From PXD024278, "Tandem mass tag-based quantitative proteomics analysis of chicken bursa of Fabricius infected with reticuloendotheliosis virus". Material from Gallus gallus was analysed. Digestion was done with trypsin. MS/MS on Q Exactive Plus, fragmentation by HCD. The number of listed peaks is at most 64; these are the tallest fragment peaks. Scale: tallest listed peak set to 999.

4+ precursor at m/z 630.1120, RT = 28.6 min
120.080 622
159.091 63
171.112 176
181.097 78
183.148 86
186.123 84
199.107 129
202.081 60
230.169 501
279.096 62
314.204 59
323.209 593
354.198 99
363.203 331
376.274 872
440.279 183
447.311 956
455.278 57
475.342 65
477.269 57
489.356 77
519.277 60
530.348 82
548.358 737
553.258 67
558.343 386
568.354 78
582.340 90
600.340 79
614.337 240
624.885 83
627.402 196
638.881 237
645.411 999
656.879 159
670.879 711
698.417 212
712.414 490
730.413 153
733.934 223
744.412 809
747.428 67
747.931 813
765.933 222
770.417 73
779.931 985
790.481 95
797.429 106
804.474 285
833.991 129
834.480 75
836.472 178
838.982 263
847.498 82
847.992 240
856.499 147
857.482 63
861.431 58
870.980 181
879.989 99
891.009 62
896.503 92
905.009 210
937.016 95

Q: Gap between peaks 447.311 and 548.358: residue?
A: Gap of 101.047 observed, consistent with residue mass 101.048 for threonine (T).

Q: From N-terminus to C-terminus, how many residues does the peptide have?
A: 19 residues.

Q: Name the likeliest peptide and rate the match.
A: (tmt)-M(ox)AAINDRPIIFALSNPTAK(tmt) (confidence 0.99)

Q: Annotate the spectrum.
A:
| m/z | ion |
|---|---|
| 645.411 | y4 |
| 779.931 | b12(2+) |
| 447.311 | y2 |
| 376.274 | y1 |
| 744.412 | b11(2+) |
| 548.358 | y3 |
| 670.879 | b10(2+) |
| 120.080 | imm F |
| 323.209 | y4(2+) |
| 230.169 | intact tag |
| 614.337 | b9(2+) |
| 627.402 | y4-18 |
| 870.980 | b14-18(2+) |
| 836.472 | b13(2+) |
| 171.112 | PT-28 internal |
| 199.107 | PT internal |
| 797.429 | b6-64 |
| 879.989 | b14(2+) |
| 937.016 | b15(2+) |
| 530.348 | y3-18 |
| 181.097 | PT-18 internal |
| 519.277 | b3 |
| 202.081 | SN internal |
| 314.204 | y4-18(2+) |
| 861.431 | b6 |
| 455.278 | b3-64 |

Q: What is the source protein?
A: Malic enzyme (LOC121108229, A0A8V0YCT5), residues 432 to 450.

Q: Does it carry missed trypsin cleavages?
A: Missed cleavages: none.

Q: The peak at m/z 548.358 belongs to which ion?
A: At m/z 548.358 the ion is y3, which denotes the last 3 residues (TAK), charge 1+.